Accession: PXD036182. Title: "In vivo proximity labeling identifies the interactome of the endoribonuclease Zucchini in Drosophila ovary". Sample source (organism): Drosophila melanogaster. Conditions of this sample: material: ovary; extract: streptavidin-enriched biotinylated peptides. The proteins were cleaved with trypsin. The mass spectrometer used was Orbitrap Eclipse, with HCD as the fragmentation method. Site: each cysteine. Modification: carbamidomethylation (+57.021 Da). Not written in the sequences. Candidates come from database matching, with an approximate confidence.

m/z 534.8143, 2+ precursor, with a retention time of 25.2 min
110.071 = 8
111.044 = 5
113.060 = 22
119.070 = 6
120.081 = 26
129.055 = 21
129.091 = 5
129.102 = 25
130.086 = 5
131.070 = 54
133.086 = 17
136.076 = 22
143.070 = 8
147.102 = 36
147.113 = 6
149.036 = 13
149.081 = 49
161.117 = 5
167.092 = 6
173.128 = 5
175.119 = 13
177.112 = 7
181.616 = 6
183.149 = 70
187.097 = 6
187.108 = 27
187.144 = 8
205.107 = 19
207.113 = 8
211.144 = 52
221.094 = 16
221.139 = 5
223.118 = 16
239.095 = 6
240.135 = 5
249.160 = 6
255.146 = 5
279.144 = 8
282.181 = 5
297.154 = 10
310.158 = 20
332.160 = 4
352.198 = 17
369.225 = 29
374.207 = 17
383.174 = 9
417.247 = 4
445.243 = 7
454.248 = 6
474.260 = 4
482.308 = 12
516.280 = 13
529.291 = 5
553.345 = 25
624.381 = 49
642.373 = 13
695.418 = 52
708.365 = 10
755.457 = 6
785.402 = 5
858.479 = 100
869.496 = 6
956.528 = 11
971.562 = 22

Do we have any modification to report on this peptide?
Negative.

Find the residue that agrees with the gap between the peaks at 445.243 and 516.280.
Taking the difference yields 71.037, in agreement with alanine (A), residue mass 71.037.

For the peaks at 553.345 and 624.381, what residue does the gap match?
Gap of 71.036 observed, consistent with residue mass 71.037 for alanine (A).

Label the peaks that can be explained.
136.076  immonium Y
175.119  y1
183.149  a2
211.144  b2
255.146  y2-NH3
282.181  internal ALP
352.198  y3-NH3
369.225  y3
374.207  b3
417.247  a4
445.243  b4
482.308  y4
516.280  b5
553.345  y5
624.381  y6
695.418  y7
858.479  y8
971.562  y9

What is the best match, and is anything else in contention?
{"PLYAAALPPR": "99%"}

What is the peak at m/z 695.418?
m/z 695.418 is identified as y7, representing the last 7 residues (AAALPPR), charge 1+.

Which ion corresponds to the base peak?
The ion observed at m/z 858.479 is y8. It represents the last 8 residues (YAAALPPR), charge 1+.